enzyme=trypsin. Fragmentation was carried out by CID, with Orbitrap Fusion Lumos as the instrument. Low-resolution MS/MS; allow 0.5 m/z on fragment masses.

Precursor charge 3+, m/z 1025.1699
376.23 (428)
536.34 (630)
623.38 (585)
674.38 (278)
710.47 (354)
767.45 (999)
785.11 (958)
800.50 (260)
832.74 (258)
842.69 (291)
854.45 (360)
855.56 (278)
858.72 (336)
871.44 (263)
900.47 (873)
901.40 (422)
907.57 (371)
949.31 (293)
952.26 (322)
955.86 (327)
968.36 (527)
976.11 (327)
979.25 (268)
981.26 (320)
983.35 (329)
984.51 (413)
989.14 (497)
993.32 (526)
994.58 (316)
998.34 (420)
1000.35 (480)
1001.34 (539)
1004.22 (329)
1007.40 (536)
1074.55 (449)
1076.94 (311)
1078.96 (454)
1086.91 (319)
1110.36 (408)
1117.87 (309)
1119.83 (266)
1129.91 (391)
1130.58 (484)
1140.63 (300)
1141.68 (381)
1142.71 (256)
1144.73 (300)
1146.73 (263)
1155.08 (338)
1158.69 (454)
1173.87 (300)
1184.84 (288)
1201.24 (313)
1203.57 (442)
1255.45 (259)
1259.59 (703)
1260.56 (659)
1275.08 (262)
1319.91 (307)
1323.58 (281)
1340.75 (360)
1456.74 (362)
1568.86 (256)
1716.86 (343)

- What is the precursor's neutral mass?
  Computed: 3072.488 Da. Method: (m/z − 1.00728) × 3.

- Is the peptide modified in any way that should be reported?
  Yes. Present: a TMT 6/10/11-plex tag on the N-terminus, oxidation on M17, carbamidomethylation on C22 and a TMT 6/10/11-plex tag on K23.

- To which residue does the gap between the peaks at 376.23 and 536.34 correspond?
  The spacing comes out at 160.11. That corresponds to cysteine (C) with carbamidomethylation, residue mass 160.03.

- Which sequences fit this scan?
  (+229.16)-YGLYSSPFDPVLFDLEM(+15.99)SGSSC(+57.02)K(+229.16)
Est. probability: 99%

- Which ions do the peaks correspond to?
  376.23 (y1) | 536.34 (y2) | 623.38 (y3) | 710.47 (y4) | 767.45 (y5) | 785.11 (b12²⁺) | 854.45 (y6) | 858.72 (b13²⁺) | 900.47 (b6) | 901.40 (b6 13C) | 1001.34 (y7) | 1110.36 (b17²⁺) | 1130.58 (y8) | 1144.73 (b8) | 1259.59 (b9) | 1260.56 (b9 13C) | 1568.86 (b12)

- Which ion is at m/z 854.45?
  m/z 854.45: y6, the last 6 residues (SGSSCK), charge 1+.

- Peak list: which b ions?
  b6, b8, b9, b12, b13 and b17.

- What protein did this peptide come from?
  Dual E2 ubiquitin-conjugating enzyme/E3 ubiquitin-protein ligase BIRC6 (BIRC6, Q9NR09), residues 1496 to 1518.

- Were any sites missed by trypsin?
  None were missed.